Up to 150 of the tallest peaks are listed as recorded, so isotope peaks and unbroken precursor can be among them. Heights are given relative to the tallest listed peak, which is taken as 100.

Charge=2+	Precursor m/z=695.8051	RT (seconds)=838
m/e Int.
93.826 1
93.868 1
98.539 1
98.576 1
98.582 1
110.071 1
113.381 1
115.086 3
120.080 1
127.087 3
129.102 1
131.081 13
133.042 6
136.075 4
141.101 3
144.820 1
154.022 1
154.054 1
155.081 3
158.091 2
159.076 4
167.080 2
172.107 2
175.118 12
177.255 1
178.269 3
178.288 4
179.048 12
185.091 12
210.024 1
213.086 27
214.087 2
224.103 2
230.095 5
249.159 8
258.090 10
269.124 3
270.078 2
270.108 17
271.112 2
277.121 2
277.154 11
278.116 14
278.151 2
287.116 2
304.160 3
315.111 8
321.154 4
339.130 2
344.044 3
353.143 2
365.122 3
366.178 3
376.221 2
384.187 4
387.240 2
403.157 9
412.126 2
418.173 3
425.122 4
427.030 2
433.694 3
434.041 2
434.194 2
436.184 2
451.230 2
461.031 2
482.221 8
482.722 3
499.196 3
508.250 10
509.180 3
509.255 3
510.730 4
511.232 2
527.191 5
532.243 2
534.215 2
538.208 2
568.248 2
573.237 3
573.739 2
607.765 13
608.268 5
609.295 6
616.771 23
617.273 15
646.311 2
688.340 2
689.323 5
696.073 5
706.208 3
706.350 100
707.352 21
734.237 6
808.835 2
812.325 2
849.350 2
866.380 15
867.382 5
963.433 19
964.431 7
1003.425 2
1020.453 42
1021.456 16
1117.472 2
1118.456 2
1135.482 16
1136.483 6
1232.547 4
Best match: SAPDGPC(+57.02)PTGFER
Match probability: 99%
Could also be: none in contention
Modified residues: carbamidomethylation on C7 | Molecular formula: C58H87N17O21S | Intensity explained: 74% | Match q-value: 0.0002 | Protein: Latent-transforming growth factor beta-binding protein 4 (LTBP4, Q8N2S1) | Termini: one end was not made by the enzyme | Stretches of unproven order: S1-A2
Fragment matches: 120.080 (imm(F)), 127.087 (internal-GP-CO), 131.081 (a2), 133.042 (imm(C(cam))), 155.081 (internal-GP), 158.091 (y1-NH3), 159.076 (b2), 175.118 (y1), 185.091 (internal-PD-CO), 213.086 (internal-PD), 214.087 (internal-PD M+1), 230.095 (internal-PC(+57.02)-CO), 258.090 (internal-PC(+57.02)), 270.108 (internal-PDG), 271.112 (internal-PDG M+1), 304.160 (y2), 315.111 (internal-GPC(+57.02)), 353.143 (b4-H2O), 433.694 (y7²⁺), 434.194 (y7²⁺ M+1), 451.230 (y3), 482.221 (y8²⁺), 482.722 (y8²⁺ M+1), 508.250 (y4), 509.255 (y4 M+1), 510.730 (y9²⁺), 511.232 (y9²⁺ M+1), 527.191 (internal-PDGPC(+57.02)), 532.243 (internal-PTGFE), 568.248 (y10²⁺), 607.765 (y11-H2O²⁺), 608.268 (y11-H2O²⁺ M+1), 609.295 (y5), 616.771 (y11²⁺), 617.273 (y11²⁺ M+1), 688.340 (y6-H2O), 689.323 (y6-NH3), 706.350 (y6), 707.352 (y6 M+1), 849.350 (y7-NH3), 866.380 (y7), 867.382 (y7 M+1), 963.433 (y8), 964.431 (y8 M+1), 1003.425 (y9-NH3), 1020.453 (y9), 1021.456 (y9 M+1), 1117.472 (y10-H2O), 1118.456 (y10-NH3), 1135.482 (y10), 1136.483 (y10 M+1)

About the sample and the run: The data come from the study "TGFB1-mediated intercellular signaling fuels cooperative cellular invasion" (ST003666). The sample originates from Homo sapiens. The proteins were cleaved with trypsin. Data were collected with HCD fragmentation on Thermo Orbitrap Fusion Lumos Tribrid.